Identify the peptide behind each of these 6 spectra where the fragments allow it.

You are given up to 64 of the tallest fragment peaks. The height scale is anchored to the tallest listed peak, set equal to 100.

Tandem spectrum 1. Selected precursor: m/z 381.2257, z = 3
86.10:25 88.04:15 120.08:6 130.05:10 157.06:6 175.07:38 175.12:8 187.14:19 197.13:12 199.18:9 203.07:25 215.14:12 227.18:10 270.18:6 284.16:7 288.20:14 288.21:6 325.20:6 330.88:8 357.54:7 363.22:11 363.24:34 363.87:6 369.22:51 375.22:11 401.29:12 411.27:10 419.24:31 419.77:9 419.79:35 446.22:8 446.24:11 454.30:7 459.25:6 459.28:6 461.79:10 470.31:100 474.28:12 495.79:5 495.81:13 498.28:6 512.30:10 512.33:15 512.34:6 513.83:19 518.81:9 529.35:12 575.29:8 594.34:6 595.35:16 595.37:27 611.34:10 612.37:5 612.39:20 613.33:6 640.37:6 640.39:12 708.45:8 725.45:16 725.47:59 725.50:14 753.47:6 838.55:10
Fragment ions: none
Peptide candidates: no reliable match

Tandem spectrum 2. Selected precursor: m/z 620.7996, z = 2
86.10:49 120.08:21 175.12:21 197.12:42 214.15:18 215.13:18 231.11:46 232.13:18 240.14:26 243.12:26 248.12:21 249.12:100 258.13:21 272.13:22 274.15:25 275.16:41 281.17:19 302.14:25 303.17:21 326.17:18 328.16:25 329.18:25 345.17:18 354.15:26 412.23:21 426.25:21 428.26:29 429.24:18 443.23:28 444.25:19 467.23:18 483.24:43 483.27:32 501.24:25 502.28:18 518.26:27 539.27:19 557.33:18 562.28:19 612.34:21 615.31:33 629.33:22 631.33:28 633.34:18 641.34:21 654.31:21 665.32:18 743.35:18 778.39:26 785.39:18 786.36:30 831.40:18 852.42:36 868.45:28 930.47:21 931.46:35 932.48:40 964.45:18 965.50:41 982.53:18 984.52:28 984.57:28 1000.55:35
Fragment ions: none
Peptide candidates: unknown

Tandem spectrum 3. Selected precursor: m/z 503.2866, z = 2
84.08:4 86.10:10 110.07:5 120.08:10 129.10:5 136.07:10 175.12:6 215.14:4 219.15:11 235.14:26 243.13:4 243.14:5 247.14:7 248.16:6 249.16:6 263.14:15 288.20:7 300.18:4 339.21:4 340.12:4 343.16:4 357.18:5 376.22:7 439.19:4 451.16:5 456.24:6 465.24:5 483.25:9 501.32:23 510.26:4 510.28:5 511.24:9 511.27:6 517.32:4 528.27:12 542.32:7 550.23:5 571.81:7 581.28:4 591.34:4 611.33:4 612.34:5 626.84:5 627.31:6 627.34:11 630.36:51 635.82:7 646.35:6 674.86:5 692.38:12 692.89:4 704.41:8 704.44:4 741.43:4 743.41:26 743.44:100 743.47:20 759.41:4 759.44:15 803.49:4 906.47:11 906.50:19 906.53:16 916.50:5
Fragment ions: L/I immonium at 86.10, Y immonium at 136.07, y1 at 175.12, a2 at 235.14, b2 at 263.14, y2 at 288.20, int(VQD) at 343.16, int(VQDI) at 456.24, y5-NH3 at 627.34, y6 at 743.44, y7 at 906.50
Peptide candidates:
1) VYVQDILR, 40%

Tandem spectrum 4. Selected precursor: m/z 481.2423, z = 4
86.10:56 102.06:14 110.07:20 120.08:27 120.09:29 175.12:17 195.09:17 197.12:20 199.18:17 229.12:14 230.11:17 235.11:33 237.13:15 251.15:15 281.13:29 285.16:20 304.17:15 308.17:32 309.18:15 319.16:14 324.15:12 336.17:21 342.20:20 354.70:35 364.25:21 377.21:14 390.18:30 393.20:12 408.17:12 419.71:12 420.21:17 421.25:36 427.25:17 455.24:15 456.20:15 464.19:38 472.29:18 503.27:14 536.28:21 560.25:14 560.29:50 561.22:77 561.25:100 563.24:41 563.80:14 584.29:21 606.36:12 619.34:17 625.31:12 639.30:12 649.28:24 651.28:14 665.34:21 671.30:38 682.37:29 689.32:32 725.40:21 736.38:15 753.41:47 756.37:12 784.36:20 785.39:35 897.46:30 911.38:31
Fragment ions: none
Peptide candidates: no peptide assigned

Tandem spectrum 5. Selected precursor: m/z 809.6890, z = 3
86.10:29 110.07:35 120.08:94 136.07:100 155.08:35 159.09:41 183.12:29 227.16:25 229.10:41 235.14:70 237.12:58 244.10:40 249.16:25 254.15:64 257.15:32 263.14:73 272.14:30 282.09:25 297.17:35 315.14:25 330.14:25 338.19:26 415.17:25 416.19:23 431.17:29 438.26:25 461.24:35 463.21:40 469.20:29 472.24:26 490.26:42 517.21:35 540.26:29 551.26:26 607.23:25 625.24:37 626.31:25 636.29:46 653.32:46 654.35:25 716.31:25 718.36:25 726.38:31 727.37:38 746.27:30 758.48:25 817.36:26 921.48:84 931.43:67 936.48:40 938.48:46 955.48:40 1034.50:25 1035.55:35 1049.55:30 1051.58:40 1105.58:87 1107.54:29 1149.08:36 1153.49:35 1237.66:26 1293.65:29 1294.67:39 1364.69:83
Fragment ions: L/I immonium at 86.10, F immonium at 120.08, Y immonium at 136.07, W immonium at 159.09, a2 at 235.14, y2 at 237.12, b2 at 263.14, int(WNN) at 415.17, b4-H2O at 472.24, b4 at 490.26, b5-NH3 at 636.29, b5 at 653.32
Peptide candidates:
1) VYINYYDMNAANVGWNNSTFA, 85%
Chemical formula: C110H151N27O34S
Taxon: Homo sapiens

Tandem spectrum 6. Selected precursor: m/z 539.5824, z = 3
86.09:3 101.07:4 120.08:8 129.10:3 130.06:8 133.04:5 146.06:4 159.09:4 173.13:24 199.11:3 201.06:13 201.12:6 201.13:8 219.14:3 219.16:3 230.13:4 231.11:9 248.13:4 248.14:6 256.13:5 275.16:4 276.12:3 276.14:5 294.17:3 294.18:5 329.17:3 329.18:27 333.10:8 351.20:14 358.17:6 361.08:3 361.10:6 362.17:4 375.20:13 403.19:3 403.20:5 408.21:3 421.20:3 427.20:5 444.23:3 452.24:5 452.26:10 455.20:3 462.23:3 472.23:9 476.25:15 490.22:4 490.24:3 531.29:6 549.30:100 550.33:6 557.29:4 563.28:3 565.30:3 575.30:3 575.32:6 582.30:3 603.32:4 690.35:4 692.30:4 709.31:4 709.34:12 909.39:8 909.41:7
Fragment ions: none
Peptide candidates: unknown

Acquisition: Taxonomy: Homo sapiens. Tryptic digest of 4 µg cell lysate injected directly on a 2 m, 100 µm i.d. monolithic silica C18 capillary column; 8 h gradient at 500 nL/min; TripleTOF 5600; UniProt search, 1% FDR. Proteolytic enzyme: trypsin. Spectra from TripleTOF 5600.